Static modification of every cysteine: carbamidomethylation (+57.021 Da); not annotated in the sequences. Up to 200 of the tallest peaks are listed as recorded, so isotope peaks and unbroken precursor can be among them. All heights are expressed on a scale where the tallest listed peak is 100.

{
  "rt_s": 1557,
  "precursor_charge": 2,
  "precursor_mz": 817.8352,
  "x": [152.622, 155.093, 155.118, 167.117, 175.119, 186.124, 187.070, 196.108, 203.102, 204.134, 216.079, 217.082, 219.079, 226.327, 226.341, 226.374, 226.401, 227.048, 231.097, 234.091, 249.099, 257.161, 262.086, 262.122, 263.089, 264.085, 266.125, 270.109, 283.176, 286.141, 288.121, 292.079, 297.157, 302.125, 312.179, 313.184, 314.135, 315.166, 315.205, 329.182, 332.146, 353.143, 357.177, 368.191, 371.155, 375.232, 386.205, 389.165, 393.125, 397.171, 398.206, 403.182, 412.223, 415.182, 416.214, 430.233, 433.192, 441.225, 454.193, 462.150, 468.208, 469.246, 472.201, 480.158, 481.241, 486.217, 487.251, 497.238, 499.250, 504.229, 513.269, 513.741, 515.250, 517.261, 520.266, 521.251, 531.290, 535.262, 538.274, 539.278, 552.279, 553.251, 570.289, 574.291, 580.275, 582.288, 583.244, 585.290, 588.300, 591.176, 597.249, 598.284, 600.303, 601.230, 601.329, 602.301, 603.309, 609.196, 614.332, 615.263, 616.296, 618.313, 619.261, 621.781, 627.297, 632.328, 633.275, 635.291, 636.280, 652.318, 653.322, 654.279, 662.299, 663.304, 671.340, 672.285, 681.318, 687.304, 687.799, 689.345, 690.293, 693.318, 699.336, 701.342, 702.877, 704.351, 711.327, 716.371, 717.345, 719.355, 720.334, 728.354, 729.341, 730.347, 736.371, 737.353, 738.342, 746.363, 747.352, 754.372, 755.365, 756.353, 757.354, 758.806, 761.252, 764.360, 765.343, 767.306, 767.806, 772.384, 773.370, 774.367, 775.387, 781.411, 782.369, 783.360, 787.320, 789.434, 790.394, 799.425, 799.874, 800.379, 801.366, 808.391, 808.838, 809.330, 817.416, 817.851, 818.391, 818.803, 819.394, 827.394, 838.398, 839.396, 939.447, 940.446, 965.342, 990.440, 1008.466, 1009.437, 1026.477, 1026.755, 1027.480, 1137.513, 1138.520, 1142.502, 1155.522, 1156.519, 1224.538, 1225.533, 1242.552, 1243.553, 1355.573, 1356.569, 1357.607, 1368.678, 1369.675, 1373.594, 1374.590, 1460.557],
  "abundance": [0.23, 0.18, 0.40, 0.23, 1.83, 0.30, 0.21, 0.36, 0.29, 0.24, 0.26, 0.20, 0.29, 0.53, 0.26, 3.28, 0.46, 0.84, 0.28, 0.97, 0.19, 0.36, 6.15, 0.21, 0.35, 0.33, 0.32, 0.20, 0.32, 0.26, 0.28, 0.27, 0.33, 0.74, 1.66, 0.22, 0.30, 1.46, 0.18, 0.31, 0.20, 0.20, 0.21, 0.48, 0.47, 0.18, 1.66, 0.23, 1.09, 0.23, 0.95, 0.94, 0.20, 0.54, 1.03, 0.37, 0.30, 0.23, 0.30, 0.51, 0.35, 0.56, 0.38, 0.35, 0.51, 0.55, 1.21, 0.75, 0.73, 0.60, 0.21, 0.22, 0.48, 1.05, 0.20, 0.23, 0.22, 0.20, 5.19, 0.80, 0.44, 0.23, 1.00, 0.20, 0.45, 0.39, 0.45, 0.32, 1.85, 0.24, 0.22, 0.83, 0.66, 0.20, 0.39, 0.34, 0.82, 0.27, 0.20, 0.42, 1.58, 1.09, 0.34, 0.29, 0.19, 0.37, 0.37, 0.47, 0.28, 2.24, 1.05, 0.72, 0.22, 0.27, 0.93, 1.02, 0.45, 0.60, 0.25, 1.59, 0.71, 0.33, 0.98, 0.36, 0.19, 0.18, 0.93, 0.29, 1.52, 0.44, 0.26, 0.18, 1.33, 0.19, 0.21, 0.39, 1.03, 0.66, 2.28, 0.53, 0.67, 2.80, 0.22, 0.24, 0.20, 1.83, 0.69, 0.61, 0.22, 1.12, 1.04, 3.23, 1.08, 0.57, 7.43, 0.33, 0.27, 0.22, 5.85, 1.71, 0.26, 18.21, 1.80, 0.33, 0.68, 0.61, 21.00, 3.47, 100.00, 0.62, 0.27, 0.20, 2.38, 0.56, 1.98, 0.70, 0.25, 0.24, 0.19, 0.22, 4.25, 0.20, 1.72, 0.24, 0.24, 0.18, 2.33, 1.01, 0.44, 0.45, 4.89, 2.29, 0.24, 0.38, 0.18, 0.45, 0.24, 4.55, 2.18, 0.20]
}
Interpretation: TCMSESTWNPEHR (almost certain, 99%)
Molecular formula: C66H99N21O24S2; Theoretical neutral mass: 1633.6613 Da; Mass error: -3.3 ppm; Backbone bonds with an ion: 11 of 12; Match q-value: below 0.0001; Taxon: Homo sapiens; Observed mass: 1633.656 Da; Residues the ladder does not order: T1-C2
Fragment assignments: 175.119 = y1 | 312.179 = y2 | 441.225 = y3 | 538.274 = y4 | 652.318 = y5 | 838.398 = y6 | 939.447 = y7 | 1026.477 = y8 | 513.741 = y8 2+ | 1155.522 = y9 | 1242.552 = y10 | 621.781 = y10 2+ | 1373.594 = y11 | 687.304 = y11 2+ | 262.086 = b2 | 393.125 = b3 | 480.158 = b4 | 609.196 = b5 | 1460.557 = b12 | 520.266 = y4-H2O | 521.251 = y4-NH3 | 635.291 = y5-NH3 | 1008.466 = y8-H2O | 1137.513 = y9-H2O | 1224.538 = y10-H2O | 1225.533 = y10-NH3 | 1355.573 = y11-H2O | 1356.569 = y11-NH3 | 758.806 = y12-NH3 2+ | 462.150 = b4-H2O | 965.342 = b8-H2O | 234.091 = a2 | 808.838 = prec-H2O 2+ | 809.330 = prec-NH3 2+ | 263.089 = b2 isotope | 313.184 = y2 isotope | 539.278 = y4 isotope | 653.322 = y5 isotope | 839.396 = y6 isotope | 940.446 = y7 isotope | 1027.480 = y8 isotope | 1138.520 = y9-H2O isotope | 1156.519 = y9 isotope | 1243.553 = y10 isotope | 1374.590 = y11 isotope

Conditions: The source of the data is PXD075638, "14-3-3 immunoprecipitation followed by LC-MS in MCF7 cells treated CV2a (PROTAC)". Sample from Homo sapiens. Conditions of this sample: strain: MCF7; material: cells; extract: pan-14-3-3 immunoprecipitation. Proteins were subjected to digestion with trypsin. Tandem mass spectra were obtained on Orbitrap Exploris 480 by means of HCD fragmentation.